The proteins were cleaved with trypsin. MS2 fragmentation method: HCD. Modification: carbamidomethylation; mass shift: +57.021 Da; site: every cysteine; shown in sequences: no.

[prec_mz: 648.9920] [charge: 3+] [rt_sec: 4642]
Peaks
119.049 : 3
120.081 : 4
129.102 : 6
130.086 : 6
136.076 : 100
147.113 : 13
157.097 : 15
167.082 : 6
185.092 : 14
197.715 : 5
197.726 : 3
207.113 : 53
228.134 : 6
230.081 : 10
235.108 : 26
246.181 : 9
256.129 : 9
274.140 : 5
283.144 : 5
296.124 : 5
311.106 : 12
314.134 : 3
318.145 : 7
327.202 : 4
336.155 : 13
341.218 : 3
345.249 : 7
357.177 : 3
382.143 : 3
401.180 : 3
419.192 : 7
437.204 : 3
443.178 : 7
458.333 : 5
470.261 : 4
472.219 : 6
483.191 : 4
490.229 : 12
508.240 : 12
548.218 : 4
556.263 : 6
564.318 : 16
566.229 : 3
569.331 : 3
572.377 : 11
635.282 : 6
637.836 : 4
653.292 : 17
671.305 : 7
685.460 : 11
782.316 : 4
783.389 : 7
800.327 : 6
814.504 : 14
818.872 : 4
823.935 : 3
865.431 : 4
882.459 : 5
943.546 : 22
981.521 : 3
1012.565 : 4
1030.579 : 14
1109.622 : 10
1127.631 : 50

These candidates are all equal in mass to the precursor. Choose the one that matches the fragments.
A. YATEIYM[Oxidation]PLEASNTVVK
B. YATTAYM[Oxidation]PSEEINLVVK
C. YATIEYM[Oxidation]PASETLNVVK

Candidate B, YATTAYM[Oxidation]PSEEINLVVK.

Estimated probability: 99%
Fragment assignments: [(129.102, "y(1)-H2O"), (130.086, "y(1)-NH3"), (136.076, "imm. Y"), (147.113, "y(1)"), (157.097, "int PS-CO"), (167.082, "int PS-H2O"), (185.092, "int PS"), (207.113, "a(2)"), (228.134, "int IN"), (235.108, "b(2)"), (246.181, "y(2)"), (256.129, "int ATT-H2O"), (274.140, "int ATT"), (296.124, "int PSE-H2O"), (311.106, "int YM[Oxidation]"), (314.134, "int PSE"), (318.145, "b(3)-H2O"), (327.202, "int NLV"), (336.155, "b(3)"), (341.218, "int INL"), (345.249, "y(3)"), (357.177, "int EIN"), (382.143, "int AYM[Oxidation]"), (419.192, "b(4)-H2O"), (437.204, "b(4)"), (443.178, "int PSEE"), (458.333, "y(4)"), (470.261, "int EINL"), (483.191, "int TAYM[Oxidation]"), (490.229, "b(5)-H2O"), (508.240, "b(5)"), (556.263, "int PSEEI"), (564.318, "y(10)^2+"), (572.377, "y(5)"), (637.836, "y(11)^2+"), (653.292, "b(6)-H2O"), (671.305, "b(6)"), (685.460, "y(6)"), (800.327, "b(7)-H2O"), (814.504, "y(7)"), (943.546, "y(8)"), (1012.565, "y(9)-H2O"), (1030.579, "y(9)"), (1109.622, "y(10)-H2O"), (1127.631, "y(10)")]